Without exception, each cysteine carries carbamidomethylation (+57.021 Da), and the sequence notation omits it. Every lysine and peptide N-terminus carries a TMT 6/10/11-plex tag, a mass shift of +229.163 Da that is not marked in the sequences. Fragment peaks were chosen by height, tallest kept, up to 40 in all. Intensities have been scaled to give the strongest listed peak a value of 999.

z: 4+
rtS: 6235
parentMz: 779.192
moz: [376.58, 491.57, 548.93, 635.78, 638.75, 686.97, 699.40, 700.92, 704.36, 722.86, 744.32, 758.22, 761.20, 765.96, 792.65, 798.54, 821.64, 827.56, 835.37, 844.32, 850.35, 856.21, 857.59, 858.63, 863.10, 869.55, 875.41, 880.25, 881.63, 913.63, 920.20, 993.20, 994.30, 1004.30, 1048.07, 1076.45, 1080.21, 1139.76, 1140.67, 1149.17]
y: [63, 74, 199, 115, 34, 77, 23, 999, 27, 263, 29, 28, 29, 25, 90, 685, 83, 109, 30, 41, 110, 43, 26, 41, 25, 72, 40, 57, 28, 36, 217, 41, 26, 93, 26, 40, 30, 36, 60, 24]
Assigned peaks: b9²⁺ 700.92, y5 722.86, y4 635.78, b16²⁺ 1004.30, b11²⁺ 792.65, y2 491.57, y1 376.58, b18²⁺ 1076.45, y11²⁺ 638.75, b17²⁺ 1048.07
Possible sequences: {"QGSLINSLKPSGPTPASGQLSSGDK": "99%"}
PTMs: only the fixed ones | Theoretical neutral mass: 3112.7337 Da | From protein: Nuclear pore complex protein Nup214 (NUP214, P35658) | Neutral mass: 3112.739 Da

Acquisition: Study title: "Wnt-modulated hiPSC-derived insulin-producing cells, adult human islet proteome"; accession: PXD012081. organism=Homo sapiens. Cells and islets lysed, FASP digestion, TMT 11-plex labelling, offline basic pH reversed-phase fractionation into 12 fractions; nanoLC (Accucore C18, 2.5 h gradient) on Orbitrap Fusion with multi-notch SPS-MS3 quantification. Conditions of this sample: run type: fraction series; material: hiPSC-derived pancreatic endocrine cells and adult pancreatic islets (mixed in TMT pool); extract: basic pH reversed-phase peptide fraction. Protease for the digest: trypsin. MS instrument: Orbitrap Fusion | fragmentation: CID. Low-resolution MS/MS; allow 0.5 m/z on fragment masses.